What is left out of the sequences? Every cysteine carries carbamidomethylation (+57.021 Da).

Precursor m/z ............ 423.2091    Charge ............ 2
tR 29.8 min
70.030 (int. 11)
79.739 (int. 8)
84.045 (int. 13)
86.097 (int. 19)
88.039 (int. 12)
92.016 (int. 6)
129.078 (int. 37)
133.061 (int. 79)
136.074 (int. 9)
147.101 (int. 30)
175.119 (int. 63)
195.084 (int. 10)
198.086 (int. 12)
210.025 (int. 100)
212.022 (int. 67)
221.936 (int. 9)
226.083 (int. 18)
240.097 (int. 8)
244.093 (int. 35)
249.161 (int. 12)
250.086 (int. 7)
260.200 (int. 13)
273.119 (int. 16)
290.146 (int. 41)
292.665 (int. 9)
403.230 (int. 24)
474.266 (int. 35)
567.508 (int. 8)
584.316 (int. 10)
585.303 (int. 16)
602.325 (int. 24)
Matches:
1) DQQAIDR: very high
Modifications: none | Chemical formula: C33H56N12O14 | Explained intensity: 44% | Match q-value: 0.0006 | Protein match: Enolase (eno, Q04KG2) | Position in protein: 86-92 | Organism: Streptococcus pneumoniae | Neutral mass: 844.404 Da | Order taken from the database: D1-Q2
Peak identities:
mz,ion
175.119,y1+
290.146,y2+
403.230,y3+
474.266,y4+
602.325,y5+
244.093,b2+
273.119,y2-NH3+
584.316,y5-H2O+
585.303,y5-NH3+
292.665,y5-H2O++
226.083,b2-H2O+
88.039,a1+
84.045,imm. Q-NH3
86.097,imm. L/I

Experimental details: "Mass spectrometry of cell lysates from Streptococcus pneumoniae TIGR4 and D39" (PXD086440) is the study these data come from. Species listed for the study: Streptococcus pneumoniae TIGR4 and Streptococcus pneumoniae D39. Digestion: trypsin. Measured on Q Exactive HF.